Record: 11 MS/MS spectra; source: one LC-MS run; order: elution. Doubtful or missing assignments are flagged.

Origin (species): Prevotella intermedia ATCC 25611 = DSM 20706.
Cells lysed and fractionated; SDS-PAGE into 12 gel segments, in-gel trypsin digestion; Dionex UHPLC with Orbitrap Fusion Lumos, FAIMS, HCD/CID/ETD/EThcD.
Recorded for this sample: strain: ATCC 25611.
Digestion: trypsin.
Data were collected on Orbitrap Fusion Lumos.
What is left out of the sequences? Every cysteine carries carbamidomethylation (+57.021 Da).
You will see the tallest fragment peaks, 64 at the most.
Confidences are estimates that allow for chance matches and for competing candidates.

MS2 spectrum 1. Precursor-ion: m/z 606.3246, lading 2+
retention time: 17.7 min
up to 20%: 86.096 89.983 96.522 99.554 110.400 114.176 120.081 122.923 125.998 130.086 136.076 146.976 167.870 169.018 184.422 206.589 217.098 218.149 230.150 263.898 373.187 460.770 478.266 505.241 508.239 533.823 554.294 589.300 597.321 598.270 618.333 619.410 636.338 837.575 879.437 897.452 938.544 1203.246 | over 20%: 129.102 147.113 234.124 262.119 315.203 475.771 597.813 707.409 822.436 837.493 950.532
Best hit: NFKN[+0.9840]TKYPAK
P(correct): 99%
Not ruled out: nothing close
Fragment matches:
y1+ 147.113
y2+ 218.149
y3+ 315.203
y4+ 478.266
y6+ 707.409
y7+ 822.436
y8+ 950.532
y8++ 475.771
b2+ 262.119
b4+ 505.241
b7+ 897.452
y1-H2O+ 129.102
y1-NH3+ 130.086
b3-NH3+ 373.187
b7-H2O+ 879.437
a2+ 234.124
precursor-H2O++ 597.321
precursor-NH3++ 597.813
int(TK) 230.150
int(N[+0.9840]TKY) 508.239
imm. F 120.081
imm. Y 136.076

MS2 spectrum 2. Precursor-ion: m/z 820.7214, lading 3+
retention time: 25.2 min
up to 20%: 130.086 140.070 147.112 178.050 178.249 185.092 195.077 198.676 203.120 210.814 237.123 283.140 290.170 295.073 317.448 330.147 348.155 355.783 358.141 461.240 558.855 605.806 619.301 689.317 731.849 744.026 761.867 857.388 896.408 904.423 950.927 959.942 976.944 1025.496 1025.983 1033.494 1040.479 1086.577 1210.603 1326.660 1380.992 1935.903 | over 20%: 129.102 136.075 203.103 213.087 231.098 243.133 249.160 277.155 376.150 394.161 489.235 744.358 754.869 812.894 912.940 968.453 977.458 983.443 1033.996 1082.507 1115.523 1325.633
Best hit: ETYLEAENGKDKVSNYSGNAE[+14.0157]K
P(correct): 90%
Not ruled out: nothing close
Fragment matches:
y1+ 147.112
y2+ 290.170
y6+ 619.301
y8+ 896.408
y9+ 983.443
y10+ 1082.507
y11+ 1210.603
y11++ 605.806
y12+ 1325.633
y15++ 812.894
y17++ 912.940
y18++ 977.458
y19++ 1033.996
y20++ 1115.523
y20+++ 744.026
b2+ 231.098
b3+ 394.161
y1-H2O+ 129.102
y1-NH3+ 130.086
y17-NH3++ 904.423
y18-H2O+ 1935.903
y18-H2O++ 968.453
y19-NH3++ 1025.496
b2-H2O+ 213.087
b3-H2O+ 376.150
b4-H2O+ 489.235
b6-H2O+ 689.317
a2+ 203.103
int(LE) 243.133
int(YL-CO) 249.160
int(YL) 277.155
imm. Y 136.075
y20+++ 13C 744.358

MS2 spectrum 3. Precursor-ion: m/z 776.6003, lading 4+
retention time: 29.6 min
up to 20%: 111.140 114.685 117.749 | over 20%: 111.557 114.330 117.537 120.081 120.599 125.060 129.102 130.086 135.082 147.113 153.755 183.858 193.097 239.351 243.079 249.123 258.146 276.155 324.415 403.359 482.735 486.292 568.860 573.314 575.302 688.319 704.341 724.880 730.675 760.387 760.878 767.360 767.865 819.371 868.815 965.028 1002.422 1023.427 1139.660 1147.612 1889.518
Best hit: FTIVHHNN[+0.9840]GKEEITENTDGM[+15.9949]DEEAVEK
P(correct): 80%
Not ruled out: FTIVHHN[+0.9840]NGKEEITENTDGM[+15.9949]DEEAVEK [10%]
Fragment matches (top candidate):
y1+ 147.113
y2+ 276.155
y5+ 575.302
y6+ 704.341
y7+ 819.371
y9+ 1023.427
b2+ 249.123
b8++ 482.735
b13++ 760.878
y1-H2O+ 129.102
y1-NH3+ 130.086
y2-H2O+ 258.146
imm. F 120.081

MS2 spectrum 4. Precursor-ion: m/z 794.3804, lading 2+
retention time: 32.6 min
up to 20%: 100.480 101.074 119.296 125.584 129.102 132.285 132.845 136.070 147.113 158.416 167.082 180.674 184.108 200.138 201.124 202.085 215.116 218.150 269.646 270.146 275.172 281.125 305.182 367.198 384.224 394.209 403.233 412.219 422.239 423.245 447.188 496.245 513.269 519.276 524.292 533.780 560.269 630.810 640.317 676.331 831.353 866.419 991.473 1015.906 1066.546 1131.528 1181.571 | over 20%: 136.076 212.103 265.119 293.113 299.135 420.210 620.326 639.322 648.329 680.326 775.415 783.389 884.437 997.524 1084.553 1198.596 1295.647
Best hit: YEPNSLTYTVN[+0.9840]SAK
P(correct): 99%
Not ruled out: nothing close
Fragment matches:
y1+ 147.113
y2+ 218.150
y3+ 305.182
y4+ 420.210
y5+ 519.276
y6+ 620.326
y7+ 783.389
y8+ 884.437
y9+ 997.524
y10+ 1084.553
y11+ 1198.596
y12+ 1295.647
y12++ 648.329
b2+ 293.113
y1-H2O+ 129.102
y2-H2O+ 200.138
y2-NH3+ 201.124
y8-H2O+ 866.419
y10-H2O+ 1066.546
y10-H2O++ 533.780
y11-NH3+ 1181.571
y12-H2O++ 639.322
a2+ 265.119
int(PN-CO) 184.108
int(PN) 212.103
int(PNS-H2O) 281.125
int(PNS) 299.135
int(PNSL) 412.219
int(PNSLT) 513.269
int(PNSLTY) 676.331
imm. Y 136.076

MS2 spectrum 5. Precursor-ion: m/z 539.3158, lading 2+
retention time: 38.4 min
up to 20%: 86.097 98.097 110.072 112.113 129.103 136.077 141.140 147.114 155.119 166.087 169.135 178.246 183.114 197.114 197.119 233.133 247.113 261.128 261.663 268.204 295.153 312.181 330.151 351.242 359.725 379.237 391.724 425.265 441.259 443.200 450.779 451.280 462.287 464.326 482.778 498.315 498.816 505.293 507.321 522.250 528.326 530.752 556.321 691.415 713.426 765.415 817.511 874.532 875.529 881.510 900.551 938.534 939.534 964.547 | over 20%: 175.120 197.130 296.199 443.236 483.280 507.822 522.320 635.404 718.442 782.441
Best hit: [+26.0157]-IGVM[+15.9949]LPLHR
P(correct): 80%
Not ruled out: nothing close
Fragment matches:
y1+ 175.120
y2+ 312.181
y3+ 425.265
y4+ 522.320
y4++ 261.663
y5+ 635.404
y6+ 782.441
y6++ 391.724
y7+ 881.510
y7++ 441.259
y8+ 938.534
b2+ 197.130
b3+ 296.199
b4+ 443.236
b5+ 556.321
y2-NH3+ 295.153
y4-NH3+ 505.293
y6-CH4SO+ 718.442
y6-NH3+ 765.415
y6-CH4SO++ 359.725
y7-CH4SO+ 817.511
y8-CH4SO+ 874.532
b4-CH4SO+ 379.237
a1+ 112.113
a2+ 169.135
a3+ 268.204
a5+ 528.326
precursor-CH4SO++ 507.321
int(M[+15.9949]L-CO) 233.133
int(VM[+15.9949]) 247.113
int(M[+15.9949]L) 261.128
imm. L/I 86.097
imm. H 110.072

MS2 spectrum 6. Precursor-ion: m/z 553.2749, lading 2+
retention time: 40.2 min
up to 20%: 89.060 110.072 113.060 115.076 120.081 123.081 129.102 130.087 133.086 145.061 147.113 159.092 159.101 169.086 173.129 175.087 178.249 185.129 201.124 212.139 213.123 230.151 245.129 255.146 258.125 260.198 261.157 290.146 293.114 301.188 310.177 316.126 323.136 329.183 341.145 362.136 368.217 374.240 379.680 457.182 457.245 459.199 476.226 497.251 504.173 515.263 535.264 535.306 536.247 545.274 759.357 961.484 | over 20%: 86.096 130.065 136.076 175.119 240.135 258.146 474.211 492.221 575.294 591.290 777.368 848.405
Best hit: GSIAWVW[+15.9949]DR
P(correct): 55%
Not ruled out: GSIAW[+15.9949]VWDR [15%]
Fragment matches (top candidate):
y1+ 175.119
y2+ 290.146
y3+ 492.221
y4+ 591.290
y5+ 777.368
y6+ 848.405
y7+ 961.484
b2+ 145.061
b3+ 258.146
b4+ 329.183
b5+ 515.263
y3-H2O+ 474.211
y5-H2O+ 759.357
b3-H2O+ 240.135
b5-H2O+ 497.251
a3+ 230.151
a4+ 301.188
int(SI-CO) 173.129
int(IA) 185.129
int(SI) 201.124
int(AW) 258.125
imm. L/I 86.096
imm. W 159.092

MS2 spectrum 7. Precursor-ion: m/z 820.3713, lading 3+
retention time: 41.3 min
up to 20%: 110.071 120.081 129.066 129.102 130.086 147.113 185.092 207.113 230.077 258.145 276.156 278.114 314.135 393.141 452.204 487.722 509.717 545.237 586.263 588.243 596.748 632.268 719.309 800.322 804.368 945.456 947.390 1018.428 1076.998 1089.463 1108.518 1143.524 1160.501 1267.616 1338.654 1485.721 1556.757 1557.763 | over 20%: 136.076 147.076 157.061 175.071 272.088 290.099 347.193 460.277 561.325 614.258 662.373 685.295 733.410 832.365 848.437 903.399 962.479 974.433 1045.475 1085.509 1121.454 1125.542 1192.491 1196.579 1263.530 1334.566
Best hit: SSDPSEYHAFAAAYNDATTIAEK
P(correct): 99%
Not ruled out: nothing close
Fragment matches:
y1+ 147.113
y2+ 276.156
y3+ 347.193
y4+ 460.277
y5+ 561.325
y6+ 662.373
y7+ 733.410
y8+ 848.437
y9+ 962.479
y10+ 1125.542
y11+ 1196.579
y12+ 1267.616
y13+ 1338.654
y14+ 1485.721
y15+ 1556.757
y20++ 1085.509
b2+ 175.071
b3+ 290.099
b10+ 1121.454
b11+ 1192.491
b11++ 596.748
b12+ 1263.530
b12++ 632.268
b13+ 1334.566
y1-H2O+ 129.102
y1-NH3+ 130.086
y2-H2O+ 258.145
y9-NH3+ 945.456
y10-NH3+ 1108.518
y20-NH3++ 1076.998
b2-H2O+ 157.061
b3-H2O+ 272.088
a2+ 147.076
int(PS) 185.092
int(ND) 230.077
int(YN) 278.114
int(PSE) 314.135
int(YND) 393.141
int(PSEYH) 614.258
int(PSEYHA) 685.295
imm. H 110.071
imm. F 120.081
imm. Y 136.076
y15+ 13C 1557.763

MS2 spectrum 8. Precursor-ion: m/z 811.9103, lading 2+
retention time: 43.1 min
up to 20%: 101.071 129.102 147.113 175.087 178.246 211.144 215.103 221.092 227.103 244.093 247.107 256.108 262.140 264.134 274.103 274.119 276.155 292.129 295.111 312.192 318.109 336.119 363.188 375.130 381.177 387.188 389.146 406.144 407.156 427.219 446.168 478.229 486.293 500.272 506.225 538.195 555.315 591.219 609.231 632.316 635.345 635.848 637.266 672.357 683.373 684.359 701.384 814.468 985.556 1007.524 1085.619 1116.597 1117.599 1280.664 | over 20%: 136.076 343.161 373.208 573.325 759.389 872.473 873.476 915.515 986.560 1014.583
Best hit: VDQYMILSGEIPEK with an M+1 precursor
P(correct): 99%
Not ruled out: nothing close
Fragment matches:
y1+ 147.113
y2+ 276.155
y3+ 373.208
y4+ 486.293
y6+ 672.357
y7+ 759.389
y8+ 872.473
y9+ 985.556
y10+ 1116.597
b2+ 215.103
b3+ 343.161
b4+ 506.225
b5+ 637.266
y1-H2O+ 129.102
a4+ 478.229
int(SGE) 274.103
int(LSGE) 387.188
int(DQY) 407.156
int(DQYM) 538.195
imm. Q 101.071
imm. Y 136.076
y8+ 13C 873.476
y9+ 13C 986.560
y10+ 13C 1117.599

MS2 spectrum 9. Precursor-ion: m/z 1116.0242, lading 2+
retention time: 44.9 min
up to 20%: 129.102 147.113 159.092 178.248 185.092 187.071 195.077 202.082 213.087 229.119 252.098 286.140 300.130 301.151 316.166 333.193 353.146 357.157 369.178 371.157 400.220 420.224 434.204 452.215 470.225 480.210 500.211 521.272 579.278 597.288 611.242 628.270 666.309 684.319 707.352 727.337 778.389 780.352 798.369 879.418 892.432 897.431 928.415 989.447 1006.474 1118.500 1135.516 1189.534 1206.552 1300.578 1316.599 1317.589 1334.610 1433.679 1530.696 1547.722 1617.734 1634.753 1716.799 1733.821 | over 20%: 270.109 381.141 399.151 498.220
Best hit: [+26.0157]-EGGEVVSNVQAENNAWTSWK
P(correct): 85%
Not ruled out: nothing close
Fragment matches:
y1+ 147.113
y2+ 333.193
y3+ 420.224
y4+ 521.272
y5+ 707.352
y6+ 778.389
y7+ 892.432
y8+ 1006.474
y9+ 1135.516
y10+ 1206.552
y11+ 1334.610
y12+ 1433.679
y13+ 1547.722
y14+ 1634.753
y15+ 1733.821
b2+ 213.087
b3+ 270.109
b4+ 399.151
b5+ 498.220
b6+ 597.288
b7+ 684.319
b8+ 798.369
b9+ 897.431
y1-H2O+ 129.102
y2-NH3+ 316.166
y8-NH3+ 989.447
y9-NH3+ 1118.500
y10-NH3+ 1189.534
y11-H2O+ 1316.599
y11-NH3+ 1317.589
y13-NH3+ 1530.696
y14-NH3+ 1617.734
y15-NH3+ 1716.799
b2-H2O+ 195.077
b3-H2O+ 252.098
b4-H2O+ 381.141
b5-H2O+ 480.210
b6-H2O+ 579.278
b7-H2O+ 666.309
b8-H2O+ 780.352
b9-H2O+ 879.418
a2+ 185.092
a4+ 371.157
a5+ 470.225
int(GE) 187.071
int(SN) 202.082
int(EV) 229.119
int(GEV) 286.140
int(NNA) 300.130
int(VSN) 301.151
int(VVSN) 400.220
imm. W 159.092

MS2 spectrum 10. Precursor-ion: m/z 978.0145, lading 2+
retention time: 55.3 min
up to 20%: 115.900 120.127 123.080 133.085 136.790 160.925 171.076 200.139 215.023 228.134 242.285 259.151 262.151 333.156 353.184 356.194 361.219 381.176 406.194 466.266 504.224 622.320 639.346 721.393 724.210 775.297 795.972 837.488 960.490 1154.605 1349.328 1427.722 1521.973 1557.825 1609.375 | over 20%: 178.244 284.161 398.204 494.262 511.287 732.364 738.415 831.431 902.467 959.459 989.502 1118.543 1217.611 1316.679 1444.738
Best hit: [+26.0157]-SGINLQVVESAVQNEVSR
P(correct): 35%
Not ruled out: nothing close
Fragment matches:
y2+ 262.151
y3+ 361.219
y6+ 732.364
y7+ 831.431
y8+ 902.467
y9+ 989.502
y10+ 1118.543
y11+ 1217.611
y12+ 1316.679
y13+ 1444.738
y14+ 1557.825
b2+ 171.076
b3+ 284.161
b4+ 398.204
b5+ 511.287
b6+ 639.346
b7+ 738.415
b8+ 837.488
y13-NH3+ 1427.722
b4-NH3+ 381.176
b5-NH3+ 494.262
b6-NH3+ 622.320
b7-NH3+ 721.393
int(IN-CO) 200.139
int(IN) 228.134
int(NLQ) 356.194

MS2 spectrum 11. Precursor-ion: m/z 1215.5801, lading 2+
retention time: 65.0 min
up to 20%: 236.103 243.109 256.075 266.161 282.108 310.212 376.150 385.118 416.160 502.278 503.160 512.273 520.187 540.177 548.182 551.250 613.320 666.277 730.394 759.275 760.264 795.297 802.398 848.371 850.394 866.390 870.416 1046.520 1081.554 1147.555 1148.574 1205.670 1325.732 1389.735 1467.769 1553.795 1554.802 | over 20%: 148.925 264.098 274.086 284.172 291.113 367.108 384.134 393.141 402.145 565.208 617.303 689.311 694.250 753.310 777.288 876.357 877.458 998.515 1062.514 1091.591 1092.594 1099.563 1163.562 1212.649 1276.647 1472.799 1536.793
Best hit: [+27.9949]-MNQYETVFILTPVLSDEQM[+15.9949]K
P(correct): 90%
Not ruled out: nothing close
Fragment matches:
y4+ 551.250
y5+ 666.277
y6+ 753.310
y7+ 866.390
y9+ 1062.514
y10+ 1163.562
y11+ 1276.647
y12+ 1389.735
y13+ 1536.793
b2+ 274.086
b3+ 402.145
b4+ 565.208
b5+ 694.250
b6+ 795.297
y6-CH4SO+ 689.311
y7-CH4SO+ 802.398
y9-CH4SO+ 998.515
y10-CH4SO+ 1099.563
y11-CH4SO+ 1212.649
y12-CH4SO+ 1325.732
y13-CH4SO+ 1472.799
b2-H2O+ 256.075
b3-H2O+ 384.134
b3-NH3+ 385.118
b4-NH3+ 548.182
b6-H2O+ 777.288
b7-H2O+ 876.357
int(NQ) 243.109
int(PVL) 310.212
int(PVLSD) 512.273